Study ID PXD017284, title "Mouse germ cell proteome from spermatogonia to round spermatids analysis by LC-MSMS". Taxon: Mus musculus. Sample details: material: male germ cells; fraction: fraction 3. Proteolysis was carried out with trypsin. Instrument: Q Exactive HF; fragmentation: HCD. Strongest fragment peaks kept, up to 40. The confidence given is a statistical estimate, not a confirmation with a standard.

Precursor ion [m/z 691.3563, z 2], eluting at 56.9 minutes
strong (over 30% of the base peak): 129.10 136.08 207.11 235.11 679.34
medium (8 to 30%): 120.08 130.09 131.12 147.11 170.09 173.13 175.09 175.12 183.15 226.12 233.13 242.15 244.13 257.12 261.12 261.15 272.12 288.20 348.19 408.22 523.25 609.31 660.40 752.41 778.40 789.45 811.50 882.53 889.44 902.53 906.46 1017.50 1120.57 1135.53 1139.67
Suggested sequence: AYLQQVGVDFNK
Posterior probability: 0.99
Mass error: -4.1 ppm
Cleavages seen: 9 of 11
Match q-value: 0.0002
Protein match: Zinc finger, MYM domain containing 1 (Zmym1, Q3TJB1)
Species: Mus musculus
Residues whose order the peaks leave open: A1-Y2, G7-V8
Identified fragments: y1 147.11 | y2 261.15 | y3 408.22 | y4 523.25 | y6 679.34 | y7 778.40 | y8 906.46 | b2 235.11 | b3 348.19 | y1-18 129.10 | y1-17 130.09 | y2-17 244.13 | y8-17 889.44 | y9-17 1017.50 | a2 207.11 | int. LQ 242.15 | int. QQ 257.12 | int. GVD 272.12 | imm(F) 120.08 | imm(Y) 136.08